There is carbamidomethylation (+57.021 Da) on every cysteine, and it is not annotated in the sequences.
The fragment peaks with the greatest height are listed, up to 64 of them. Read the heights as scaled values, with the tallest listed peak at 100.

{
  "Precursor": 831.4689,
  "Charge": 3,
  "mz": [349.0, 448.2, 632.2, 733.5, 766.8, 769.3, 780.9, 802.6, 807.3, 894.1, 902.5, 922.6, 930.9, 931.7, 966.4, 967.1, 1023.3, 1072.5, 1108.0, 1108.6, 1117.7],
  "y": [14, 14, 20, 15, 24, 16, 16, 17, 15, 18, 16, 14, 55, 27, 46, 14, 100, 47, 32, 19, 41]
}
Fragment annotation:
- 766.8: y14^2
- 802.6: y15^2
- 902.5: y17^2
- 930.9: y18^2
- 966.4: y19^2
- 1023.3: y20^2
- 1072.5: y21^2
- 1108.0: y22^2
- 349.0: b3
- 448.2: b4
- 632.2: b6
Candidate: NYAVLAGTVAALSGLGWYLLSKPK (prob. 90%)
Mass error: +0.4 ppm | Share of listed intensity explained: 67% | Bonds covered: 8 of 23 | Source protein: F1F0-ATPase inhibitor protein (Os09g0568900, A3C1N9) | Species: Oryza sativa | Order taken from the database: N1-Y2, T8-V9, A11-K24

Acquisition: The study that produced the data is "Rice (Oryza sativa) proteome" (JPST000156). Sample origin: Oryza sativa. Experimental condition: material: undifferentiated cultured cells; extract: tryptic digest. Digestion: trypsin. What were the spectra measured on? LTQ Orbitrap. MS2 resolution: low (0.5 m/z tolerance).